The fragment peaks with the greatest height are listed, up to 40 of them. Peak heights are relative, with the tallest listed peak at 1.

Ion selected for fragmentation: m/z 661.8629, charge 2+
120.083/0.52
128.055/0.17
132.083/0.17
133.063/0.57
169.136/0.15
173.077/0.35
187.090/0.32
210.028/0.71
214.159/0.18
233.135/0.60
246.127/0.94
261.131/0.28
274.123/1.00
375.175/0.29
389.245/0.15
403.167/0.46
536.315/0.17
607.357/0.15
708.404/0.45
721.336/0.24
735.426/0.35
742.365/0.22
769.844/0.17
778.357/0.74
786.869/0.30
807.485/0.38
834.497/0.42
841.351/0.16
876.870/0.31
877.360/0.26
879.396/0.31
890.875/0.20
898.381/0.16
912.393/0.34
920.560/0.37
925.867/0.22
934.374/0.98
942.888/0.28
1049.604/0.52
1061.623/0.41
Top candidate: SWELVTAFLEK
Assignment confidence: 0.99
PTMs: none
Elemental formula: C63H95N13O18
Calculated mass: 1321.6918 Da
Matched intensity: 34%
Bond coverage: 6 of 10
Source protein: DNA primase (dnaG, A0A2X0PY11)
Protein positions: 172-182
Taxon: Brochothrix thermosphacta
Ion assignments: y3 389.245 | y4 536.315 | y5 607.357 | y6 708.404 | y8 920.560 | y9 1049.604 | b2 274.123 | b3 403.167 | a2 246.127 | a3 375.175 | immonium F 120.083

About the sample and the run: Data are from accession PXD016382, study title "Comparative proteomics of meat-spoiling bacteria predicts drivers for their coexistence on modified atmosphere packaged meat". Conditions of this sample: material: bacterial cells; medium: meat simulation medium; time: exponential growth phase. Digestion enzyme: trypsin. Peptides were fragmented with HCD and the spectra were recorded on Q Exactive HF-X.